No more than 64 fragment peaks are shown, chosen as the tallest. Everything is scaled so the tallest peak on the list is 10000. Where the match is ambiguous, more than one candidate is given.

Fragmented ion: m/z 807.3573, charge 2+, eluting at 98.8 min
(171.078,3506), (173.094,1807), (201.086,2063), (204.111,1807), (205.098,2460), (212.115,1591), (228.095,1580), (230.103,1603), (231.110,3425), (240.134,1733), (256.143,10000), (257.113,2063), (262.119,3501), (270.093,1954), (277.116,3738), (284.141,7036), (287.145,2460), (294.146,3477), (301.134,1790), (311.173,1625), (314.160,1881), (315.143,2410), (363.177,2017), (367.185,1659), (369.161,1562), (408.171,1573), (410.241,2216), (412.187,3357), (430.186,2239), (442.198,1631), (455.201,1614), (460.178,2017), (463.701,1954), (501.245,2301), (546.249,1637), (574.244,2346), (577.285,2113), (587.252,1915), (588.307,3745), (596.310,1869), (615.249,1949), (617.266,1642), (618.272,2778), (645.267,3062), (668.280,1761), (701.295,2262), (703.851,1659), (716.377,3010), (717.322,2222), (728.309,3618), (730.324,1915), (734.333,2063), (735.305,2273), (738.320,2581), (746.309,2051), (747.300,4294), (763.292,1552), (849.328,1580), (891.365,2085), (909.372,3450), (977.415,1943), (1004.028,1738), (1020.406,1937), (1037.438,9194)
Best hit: STDFGHTYQPWQF, probability 0.70
Observed mass: 1612.700 Da
Annotation: b2-H2O = 171.08, y2-NH3 = 277.12, y2 = 294.15, y4 = 577.29, a6 = 617.27, b6 = 645.27, b7-H2O = 728.31, b7 = 746.31, b8-H2O = 891.37, b8 = 909.37, b9-NH3 = 1020.41, b9 = 1037.44

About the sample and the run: The biological source of the sample is Mus musculus. For digestion, trypsin was used. Run on impact II.